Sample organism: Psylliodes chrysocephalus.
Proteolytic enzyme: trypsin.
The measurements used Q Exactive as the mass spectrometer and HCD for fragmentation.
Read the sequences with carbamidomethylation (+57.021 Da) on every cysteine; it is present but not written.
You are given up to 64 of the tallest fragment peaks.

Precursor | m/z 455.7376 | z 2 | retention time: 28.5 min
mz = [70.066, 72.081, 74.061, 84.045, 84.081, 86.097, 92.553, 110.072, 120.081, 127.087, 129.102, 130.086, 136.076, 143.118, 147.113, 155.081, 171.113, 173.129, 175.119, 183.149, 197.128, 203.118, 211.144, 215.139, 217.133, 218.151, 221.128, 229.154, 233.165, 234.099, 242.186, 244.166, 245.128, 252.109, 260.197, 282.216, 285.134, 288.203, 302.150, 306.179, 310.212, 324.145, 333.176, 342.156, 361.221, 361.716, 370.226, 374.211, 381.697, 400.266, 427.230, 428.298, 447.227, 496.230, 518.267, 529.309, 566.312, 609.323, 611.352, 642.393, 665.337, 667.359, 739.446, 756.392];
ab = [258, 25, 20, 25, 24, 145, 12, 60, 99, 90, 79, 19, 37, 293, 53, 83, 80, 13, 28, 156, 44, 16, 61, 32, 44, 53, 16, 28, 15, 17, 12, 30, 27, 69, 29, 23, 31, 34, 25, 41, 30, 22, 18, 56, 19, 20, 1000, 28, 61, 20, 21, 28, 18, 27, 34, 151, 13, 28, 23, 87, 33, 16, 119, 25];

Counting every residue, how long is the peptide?
The peptide is 8 residues long.

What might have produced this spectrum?
* GPFIYDAK (0.99)

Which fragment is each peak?
immonium P 70.066
immonium K-NH3 84.081
immonium L/I 86.097
immonium F 120.081
a2 127.087
y1-H2O 129.102
y1-NH3 130.086
immonium Y 136.076
y1 147.113
b2 155.081
y2 218.151
b3 302.150
y3 333.176
y7++ 427.230
p-NH3++ 447.227
y5 609.323
y6 756.392

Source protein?
Phenylalanine--tRNA ligase beta subunit (PSYICH_LOCUS367, A0A9P0CI58), residues 172 to 179.